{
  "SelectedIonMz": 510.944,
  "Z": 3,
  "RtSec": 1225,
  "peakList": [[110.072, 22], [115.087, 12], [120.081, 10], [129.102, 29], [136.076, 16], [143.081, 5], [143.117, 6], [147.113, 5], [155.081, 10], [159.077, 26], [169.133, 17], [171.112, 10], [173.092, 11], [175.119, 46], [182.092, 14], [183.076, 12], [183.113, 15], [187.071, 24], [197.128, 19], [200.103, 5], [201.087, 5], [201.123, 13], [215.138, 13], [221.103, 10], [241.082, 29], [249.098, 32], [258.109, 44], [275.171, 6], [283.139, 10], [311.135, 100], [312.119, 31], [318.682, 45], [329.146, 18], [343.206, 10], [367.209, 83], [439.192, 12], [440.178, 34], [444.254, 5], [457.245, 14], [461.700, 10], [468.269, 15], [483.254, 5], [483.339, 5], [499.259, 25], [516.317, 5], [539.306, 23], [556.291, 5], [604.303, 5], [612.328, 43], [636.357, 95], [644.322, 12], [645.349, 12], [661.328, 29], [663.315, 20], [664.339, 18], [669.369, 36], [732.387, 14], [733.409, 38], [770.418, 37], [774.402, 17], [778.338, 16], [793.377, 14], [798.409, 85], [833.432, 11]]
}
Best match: GVRADLGEPPAGHVR
Chance of being right: 0.99
Modifications: none | Monoisotopic mass: 1529.8063 Da | Explained intensity: 41% | Bonds covered: 7 of 14 | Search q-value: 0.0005 | Precursor neutral mass: 1529.810 Da
Identified fragments:
* 110.072 = immonium H
* 129.102 = a2
* 175.119 = y1
* 318.682 = y6^2
* 367.209 = y7^2
* 468.269 = y4
* 499.259 = b5
* 539.306 = y5
* 636.357 = y6
* 669.369 = b7
* 733.409 = y7
* 770.418 = a8
* 798.409 = b8

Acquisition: Species of origin: Frankia alni ACN14a. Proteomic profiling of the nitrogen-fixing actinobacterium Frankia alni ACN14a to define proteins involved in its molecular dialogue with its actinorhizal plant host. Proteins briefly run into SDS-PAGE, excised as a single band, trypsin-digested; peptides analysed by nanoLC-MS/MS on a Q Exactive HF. Experimental condition: strain: ACN14a. The digestion used trypsin.